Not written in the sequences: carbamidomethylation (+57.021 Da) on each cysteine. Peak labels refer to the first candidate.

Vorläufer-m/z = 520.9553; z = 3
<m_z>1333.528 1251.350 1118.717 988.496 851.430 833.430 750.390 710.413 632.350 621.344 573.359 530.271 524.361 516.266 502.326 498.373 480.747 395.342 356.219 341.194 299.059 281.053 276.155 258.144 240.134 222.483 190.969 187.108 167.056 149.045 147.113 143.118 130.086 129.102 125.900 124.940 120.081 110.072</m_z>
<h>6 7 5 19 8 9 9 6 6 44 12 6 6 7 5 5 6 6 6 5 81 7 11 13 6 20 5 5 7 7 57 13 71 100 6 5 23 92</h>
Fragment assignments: 110.072: immonium H, 129.102: y(1)-18, 130.086: y(1)-17, 147.113: y(1), 258.144: y(2)-18, 276.155: y(2), 356.219: internal LLE, 502.326: y(4), 530.271: b(9)^2+, 573.359: y(5), 621.344: b(5), 710.413: y(6), 750.390: b(6), 833.430: b(7)-18, 851.430: b(7), 988.496: b(8)
Peptide call: HRVLDETHALLEK
Confidence: confident
Close rivals: none found
Theoretical neutral mass: 1559.8420 Da; Precursor error: +1.3 ppm; Bond coverage: 7 of 12; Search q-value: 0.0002; Protein's organism: Verticillium dahliae; Precursor neutral mass: 1559.844 Da; Residues the ladder does not order: H1-D5

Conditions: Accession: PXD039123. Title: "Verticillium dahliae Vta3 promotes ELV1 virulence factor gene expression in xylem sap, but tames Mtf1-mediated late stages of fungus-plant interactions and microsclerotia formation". The biological material was derived from Verticillium dahliae JR2. Sample details: strain: JR2; material: mycelium; medium: potato dextrose medium; time: 5 days growth; extract: GFP-Trap pull-down eluate. The enzyme used for digestion was trypsin. Instrument: Q Exactive HF. These are deconvoluted peaks, so an ion of higher charge, the precursor included, can appear at its 1+ m/z.